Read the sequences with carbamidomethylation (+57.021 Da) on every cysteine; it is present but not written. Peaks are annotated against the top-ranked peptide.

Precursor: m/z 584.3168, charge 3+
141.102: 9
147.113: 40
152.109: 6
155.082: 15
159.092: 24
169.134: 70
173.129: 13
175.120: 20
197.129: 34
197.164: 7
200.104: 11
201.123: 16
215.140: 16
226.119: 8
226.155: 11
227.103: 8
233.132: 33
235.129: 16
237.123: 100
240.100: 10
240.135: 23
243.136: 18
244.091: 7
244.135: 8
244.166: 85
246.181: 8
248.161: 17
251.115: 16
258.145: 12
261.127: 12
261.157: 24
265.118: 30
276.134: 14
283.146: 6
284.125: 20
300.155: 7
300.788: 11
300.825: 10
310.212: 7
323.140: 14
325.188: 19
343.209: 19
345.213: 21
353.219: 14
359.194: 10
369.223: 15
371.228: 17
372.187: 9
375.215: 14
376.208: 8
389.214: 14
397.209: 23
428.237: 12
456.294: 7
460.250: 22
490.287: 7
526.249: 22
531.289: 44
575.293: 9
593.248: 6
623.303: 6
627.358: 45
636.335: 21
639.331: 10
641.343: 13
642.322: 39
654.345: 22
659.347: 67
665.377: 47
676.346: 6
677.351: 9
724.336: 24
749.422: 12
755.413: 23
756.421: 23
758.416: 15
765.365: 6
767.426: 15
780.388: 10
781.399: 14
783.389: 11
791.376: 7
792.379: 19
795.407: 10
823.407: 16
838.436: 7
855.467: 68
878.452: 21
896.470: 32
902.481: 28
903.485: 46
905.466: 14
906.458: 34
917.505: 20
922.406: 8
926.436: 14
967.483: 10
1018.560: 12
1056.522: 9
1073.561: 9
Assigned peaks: 147.113 (y1 +K), 261.157 (y2 +N), 389.214 (y3 +Q), 460.250 (y4 +A), 531.289 (y5 +A), 659.347 (y6 +Q), 758.416 (y7 +V), 855.467 (y8 +P), 428.237 (y8++), 258.145 (b2 +EK), 371.228 (b3 +L), 654.345 (b6 +PGE), 767.426 (b7 +L), 896.470 (b8 +E), 372.187 (y3-NH3), 838.436 (y8-NH3), 967.483 (y9-NH3), 240.135 (b2-H2O), 353.219 (b3-H2O), 636.335 (b6-H2O), 749.422 (b7-H2O), 375.215 (b7-H2O++), 878.452 (b8-H2O), 284.125 (int PGE), 300.155 (int GEL), 325.188 (int PVQ), 397.209 (int LPGE), 526.249 (int PGELE), 623.303 (int PGELEP)
Candidate: EKLPGELEPVQAAQNK (very strong, 99%)
Modifications: none | Molecular formula: C76H127N21O26 | Error: +1.4 ppm | Share of listed intensity explained: 32% | Cleavages seen: 12 of 15 | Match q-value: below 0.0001 | Organism: Rattus norvegicus | Neutral mass: 1749.929 Da | Order not shown by the fragments: E1-K2, P4-E6
Probably co-isolated: TYFQGNLPAR (2+, m/z 583.80): 175.120 (y1), 265.118 (b2), 343.209 (y3), 456.294 (y4), 627.358 (y6), 755.413 (y7), 902.481 (y8)

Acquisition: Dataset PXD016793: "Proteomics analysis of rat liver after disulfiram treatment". organism=Rattus norvegicus. Experimental condition: strain: Sprague-Dawley; material: liver; treatment: none (standard diet alone); dose: 0 mg/kg body weight; medium: standard diet; time: 12 weeks. Proteins were digested with trypsin. The instrument in this experiment was Q Exactive; ions were fragmented by HCD.